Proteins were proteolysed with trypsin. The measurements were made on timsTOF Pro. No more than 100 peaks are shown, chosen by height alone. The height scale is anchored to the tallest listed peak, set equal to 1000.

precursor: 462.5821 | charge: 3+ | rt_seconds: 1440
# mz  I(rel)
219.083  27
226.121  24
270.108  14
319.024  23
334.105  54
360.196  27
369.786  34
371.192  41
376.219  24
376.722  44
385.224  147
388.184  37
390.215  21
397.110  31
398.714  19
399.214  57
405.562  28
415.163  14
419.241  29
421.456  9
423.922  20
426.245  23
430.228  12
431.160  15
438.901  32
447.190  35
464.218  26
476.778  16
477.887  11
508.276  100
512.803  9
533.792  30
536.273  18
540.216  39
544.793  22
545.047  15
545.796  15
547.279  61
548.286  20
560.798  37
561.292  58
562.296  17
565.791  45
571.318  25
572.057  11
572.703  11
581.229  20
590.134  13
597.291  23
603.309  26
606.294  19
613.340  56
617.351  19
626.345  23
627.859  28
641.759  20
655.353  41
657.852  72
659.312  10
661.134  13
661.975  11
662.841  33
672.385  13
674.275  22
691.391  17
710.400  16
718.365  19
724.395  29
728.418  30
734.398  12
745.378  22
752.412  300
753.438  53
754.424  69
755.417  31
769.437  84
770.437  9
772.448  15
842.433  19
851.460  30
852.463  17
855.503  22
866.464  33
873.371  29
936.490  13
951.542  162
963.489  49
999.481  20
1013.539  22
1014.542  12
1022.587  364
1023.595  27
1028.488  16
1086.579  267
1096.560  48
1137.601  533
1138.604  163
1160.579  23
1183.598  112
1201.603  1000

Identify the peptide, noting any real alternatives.
#1 AIDAM[+15.9949]VPVGRGQR - 99%

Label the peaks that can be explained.
1201.603 (y11); 1137.601 (y11-CH4SO); 1022.587 (y10-CH4SO); 752.412 (y7-NH3); 1086.579 (y10); 1138.604 (y11-CH4SO 13C); 951.542 (y9-CH4SO); 385.224 (y7++); 1183.598 (y11-H2O); 508.276 (y9++); 769.437 (y7); 657.852 (y12++); 334.105 (internal-DAM[+15.9949]); 371.192 (b4); 655.353 (y6-NH3); 447.190 (internal-IDAM[+15.9949]); 438.901 (y12+++); 360.196 (y3); 1023.595 (y10-CH4SO 13C); 426.245 (y8-NH3++); 672.385 (y6); 770.437 (y7 13C)